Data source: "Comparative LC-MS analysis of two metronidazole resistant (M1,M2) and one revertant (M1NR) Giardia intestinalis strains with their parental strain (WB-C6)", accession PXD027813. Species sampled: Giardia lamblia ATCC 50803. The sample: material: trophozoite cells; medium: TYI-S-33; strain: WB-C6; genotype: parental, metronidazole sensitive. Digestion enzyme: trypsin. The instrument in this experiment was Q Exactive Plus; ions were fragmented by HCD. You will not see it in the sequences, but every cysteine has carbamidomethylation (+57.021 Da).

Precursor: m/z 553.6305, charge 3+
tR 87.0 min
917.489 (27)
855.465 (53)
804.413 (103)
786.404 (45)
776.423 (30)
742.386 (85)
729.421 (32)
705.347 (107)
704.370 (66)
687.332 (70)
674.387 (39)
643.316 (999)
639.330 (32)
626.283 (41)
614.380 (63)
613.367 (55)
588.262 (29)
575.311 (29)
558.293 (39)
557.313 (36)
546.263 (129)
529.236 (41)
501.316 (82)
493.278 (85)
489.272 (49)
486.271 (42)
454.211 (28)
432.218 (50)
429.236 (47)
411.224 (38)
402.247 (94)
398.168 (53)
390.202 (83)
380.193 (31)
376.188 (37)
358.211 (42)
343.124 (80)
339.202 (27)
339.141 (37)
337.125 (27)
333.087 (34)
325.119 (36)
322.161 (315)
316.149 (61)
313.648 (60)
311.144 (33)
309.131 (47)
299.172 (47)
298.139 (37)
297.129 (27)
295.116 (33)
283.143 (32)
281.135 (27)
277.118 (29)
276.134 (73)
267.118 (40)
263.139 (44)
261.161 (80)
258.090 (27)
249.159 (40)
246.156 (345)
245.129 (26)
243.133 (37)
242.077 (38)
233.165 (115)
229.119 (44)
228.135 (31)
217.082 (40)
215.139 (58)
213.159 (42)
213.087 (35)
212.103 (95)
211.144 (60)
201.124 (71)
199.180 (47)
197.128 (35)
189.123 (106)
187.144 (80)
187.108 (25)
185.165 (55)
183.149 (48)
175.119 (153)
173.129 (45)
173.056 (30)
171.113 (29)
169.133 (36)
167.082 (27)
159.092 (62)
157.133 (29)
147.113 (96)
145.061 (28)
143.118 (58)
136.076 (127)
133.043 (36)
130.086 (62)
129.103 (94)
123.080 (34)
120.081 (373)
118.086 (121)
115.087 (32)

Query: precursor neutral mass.
1657.870 Da, where the mass equals 3 times (m/z − 1.00728).

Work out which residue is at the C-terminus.
R = arginine.

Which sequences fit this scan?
{"LFEVSEVLVPNADAR": 0.99}

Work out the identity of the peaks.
[(175.12, "y1"), (246.16, "y2"), (432.22, "y4"), (546.26, "y5"), (643.32, "y6"), (322.16, "y6++"), (742.39, "y7"), (855.47, "y8"), (261.16, "b2"), (390.20, "b3"), (489.27, "b4"), (705.35, "b6"), (804.41, "b7"), (917.49, "b8"), (529.24, "y5-NH3"), (626.28, "y6-NH3"), (313.65, "y6-NH3++"), (558.29, "b5-H2O"), (687.33, "b6-H2O"), (786.40, "b7-H2O"), (233.17, "a2"), (776.42, "a7"), (169.13, "internal VP-CO"), (185.17, "internal VL-CO"), (187.11, "internal VS"), (197.13, "internal VP"), (201.12, "internal EV-CO"), (212.10, "internal PN"), (213.16, "internal VL"), (217.08, "internal SE"), (229.12, "internal EV"), (277.12, "internal FE"), (298.14, "internal EVS-H2O"), (316.15, "internal EVS"), (376.19, "internal FEV"), (398.17, "internal PNAD"), (429.24, "internal SEVL"), (120.08, "Imm-F")]

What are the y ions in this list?
y1, y2, y4, y5, y6, y7 and y8.